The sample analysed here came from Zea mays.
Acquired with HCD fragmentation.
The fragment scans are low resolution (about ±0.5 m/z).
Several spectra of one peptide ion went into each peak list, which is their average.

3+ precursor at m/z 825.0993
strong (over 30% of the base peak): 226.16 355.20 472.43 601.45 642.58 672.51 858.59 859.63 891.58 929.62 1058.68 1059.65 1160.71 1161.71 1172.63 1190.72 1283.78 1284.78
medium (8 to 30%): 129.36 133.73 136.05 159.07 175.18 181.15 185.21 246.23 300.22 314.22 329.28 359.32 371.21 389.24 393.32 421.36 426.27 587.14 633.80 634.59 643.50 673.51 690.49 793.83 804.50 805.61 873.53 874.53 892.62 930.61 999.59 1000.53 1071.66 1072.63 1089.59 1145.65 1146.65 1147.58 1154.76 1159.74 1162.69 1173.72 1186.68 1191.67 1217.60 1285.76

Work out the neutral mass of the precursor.
From (m/z − 1.00728) × 3 we get 2472.276 Da.

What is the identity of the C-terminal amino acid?
Arginine (R)

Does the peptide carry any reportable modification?
None.

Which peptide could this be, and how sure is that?
LGIHPTANSPTTPQEAWAELIAR
Certainty: near certain, 99%

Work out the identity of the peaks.
175.18 y1, 246.23 y2, 359.32 y3, 472.43 y4, 601.45 y5, 672.51 y6, 858.59 y7, 929.62 y8, 1058.68 y9, 1186.68 y10, 1283.78 y11, 642.58 y11^2, 421.36 b4, 690.49 b7, 804.50 b8, 891.58 b9, 1089.59 b11, 1190.72 b12, 873.53 b9-H2O, 1071.66 b11-H2O, 587.14 b12-H2O^2, 393.32 a4, 159.07 immonium W, 673.51 y6 M+1, 805.61 b8 M+1, 859.63 y7 M+1, 930.61 y8 M+1, 1059.65 y9 M+1, 1072.63 b11-H2O M+1, 1191.67 b12 M+1, 1284.78 y11 M+1

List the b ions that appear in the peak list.
b4, b7, b8, b9, b11 and b12.